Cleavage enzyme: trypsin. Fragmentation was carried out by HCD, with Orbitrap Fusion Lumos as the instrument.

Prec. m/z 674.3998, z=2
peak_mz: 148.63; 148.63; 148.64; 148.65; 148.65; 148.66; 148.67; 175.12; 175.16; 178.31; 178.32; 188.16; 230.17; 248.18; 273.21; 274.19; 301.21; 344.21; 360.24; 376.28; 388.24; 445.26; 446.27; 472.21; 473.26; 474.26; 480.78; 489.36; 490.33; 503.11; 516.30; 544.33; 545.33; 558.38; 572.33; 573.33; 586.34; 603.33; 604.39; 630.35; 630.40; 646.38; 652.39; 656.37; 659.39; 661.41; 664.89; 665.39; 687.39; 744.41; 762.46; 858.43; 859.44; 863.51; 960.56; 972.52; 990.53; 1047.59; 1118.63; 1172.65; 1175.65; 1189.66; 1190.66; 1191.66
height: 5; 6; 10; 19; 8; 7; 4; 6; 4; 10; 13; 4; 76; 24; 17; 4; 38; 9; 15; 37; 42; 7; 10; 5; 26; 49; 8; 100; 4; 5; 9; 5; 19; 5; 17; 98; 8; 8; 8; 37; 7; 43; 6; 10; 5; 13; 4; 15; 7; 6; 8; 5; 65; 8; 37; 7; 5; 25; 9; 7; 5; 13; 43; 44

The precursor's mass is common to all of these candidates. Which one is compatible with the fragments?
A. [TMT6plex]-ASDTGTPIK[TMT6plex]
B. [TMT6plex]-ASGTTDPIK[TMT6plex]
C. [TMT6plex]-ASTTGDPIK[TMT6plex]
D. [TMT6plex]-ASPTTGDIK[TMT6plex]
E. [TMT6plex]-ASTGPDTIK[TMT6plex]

D = [TMT6plex]-ASPTTGDIK[TMT6plex]. Matched b and y ion counts: 9 for A, 10 for B, 9 for C, 16 for D and 9 for E.

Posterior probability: 0.99
Peaks accounted for: 376.28 y1, 489.36 y2, 604.39 y3, 661.41 y4, 762.46 y5, 863.51 y6, 960.56 y7, 480.78 y7^2+, 1047.59 y8, 301.21 b1, 388.24 b2, 586.34 b4, 687.39 b5, 744.41 b6, 859.44 b7, 972.52 b8, 273.21 a1, 360.24 a2, 659.39 a5, 665.39 precursor-18^2+, 472.21 internal PTTGD, 230.17 whole tag